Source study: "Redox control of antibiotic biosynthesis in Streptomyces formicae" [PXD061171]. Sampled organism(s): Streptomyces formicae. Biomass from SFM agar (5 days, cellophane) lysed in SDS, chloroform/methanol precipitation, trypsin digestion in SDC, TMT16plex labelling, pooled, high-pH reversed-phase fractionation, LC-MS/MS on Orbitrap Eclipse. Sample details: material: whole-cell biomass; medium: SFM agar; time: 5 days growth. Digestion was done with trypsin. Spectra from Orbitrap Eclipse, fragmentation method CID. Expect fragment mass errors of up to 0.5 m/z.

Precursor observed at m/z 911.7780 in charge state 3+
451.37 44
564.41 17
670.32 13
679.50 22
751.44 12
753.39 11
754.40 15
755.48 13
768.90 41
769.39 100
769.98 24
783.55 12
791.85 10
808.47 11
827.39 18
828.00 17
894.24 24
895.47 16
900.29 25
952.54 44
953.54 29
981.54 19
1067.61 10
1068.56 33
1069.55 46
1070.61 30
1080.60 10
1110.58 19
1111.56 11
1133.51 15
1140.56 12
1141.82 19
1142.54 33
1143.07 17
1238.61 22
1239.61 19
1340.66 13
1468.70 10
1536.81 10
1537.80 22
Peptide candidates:
1. [TMTpro]-STEETEEQTQDAQGSEDLK[TMTpro] [99%]
PTMs: a TMTpro tag on the N-terminus and a TMTpro tag on K19
Molecular formula: C99[13C]14H183N25[15N]4O48
Monoisotopic mass: 2732.3121 Da
Share of listed intensity explained: 33%
Cleavages seen: 12 of 18
Taxon: Streptomyces formicae
Residues the ladder does not order: S1-E4, T5-E6, Q10-D11, G14-S15
Peak assignments:
451.37 → y1
564.41 → y2
670.32 → b9^2+
679.50 → y3
751.44 → b4
791.85 → b11^2+
808.47 → y4
827.39 → b12^2+
952.54 → y6
981.54 → b6
1080.60 → y7
1110.58 → b7
1111.56 → b7 13C
1238.61 → b8
1239.61 → b8 13C